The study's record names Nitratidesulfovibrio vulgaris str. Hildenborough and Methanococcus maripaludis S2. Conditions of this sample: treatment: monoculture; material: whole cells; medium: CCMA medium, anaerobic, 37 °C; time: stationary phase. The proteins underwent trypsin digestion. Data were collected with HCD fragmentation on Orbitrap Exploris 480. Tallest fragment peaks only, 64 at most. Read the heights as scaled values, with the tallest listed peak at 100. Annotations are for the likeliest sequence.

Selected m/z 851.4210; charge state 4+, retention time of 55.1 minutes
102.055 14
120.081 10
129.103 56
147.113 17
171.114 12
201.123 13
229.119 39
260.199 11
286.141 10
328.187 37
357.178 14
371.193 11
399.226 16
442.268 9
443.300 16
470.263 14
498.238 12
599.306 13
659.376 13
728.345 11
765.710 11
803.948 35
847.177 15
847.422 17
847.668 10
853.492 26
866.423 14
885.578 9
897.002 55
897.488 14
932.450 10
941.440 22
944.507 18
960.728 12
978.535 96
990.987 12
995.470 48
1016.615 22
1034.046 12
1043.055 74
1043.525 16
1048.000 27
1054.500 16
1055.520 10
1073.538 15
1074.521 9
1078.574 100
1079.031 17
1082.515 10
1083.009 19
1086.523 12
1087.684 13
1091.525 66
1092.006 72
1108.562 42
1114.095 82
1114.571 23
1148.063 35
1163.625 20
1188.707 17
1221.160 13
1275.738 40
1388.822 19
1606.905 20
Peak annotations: y1 +K (147.113), y4 +PAK (443.300), y6 +SE (659.376), y9 +GEV (944.507), y10 +E (1073.538), y17++ (941.440), y18++ +V (990.987), y19++ +N (1048.000), y20++ +S (1091.525), y21++ +I (1148.063), y21+++ (765.710), y29+++ (1054.500), b8 (866.423), b9 +E (995.470), b9++ (498.238), b10 +I (1108.562), y1-H2O (129.103), y17-H2O++ (932.450), y20-H2O++ (1082.515), y20-NH3++ (1083.009), p-NH3++++ (847.177), int VEG (286.141), E immonium (102.055), F immonium (120.081), p-NH3++++ iso1 (847.422), p-NH3++++ iso2 (847.668)
Potential peptides:
1) KLSFSSSEEIISNVENVLESVEGEVSEPAKK and a calcium ion in place of two protons (+37.947 Da), position not fixed by the fragments [toss-up, 40%]
Precursor neutral mass: 3401.655 Da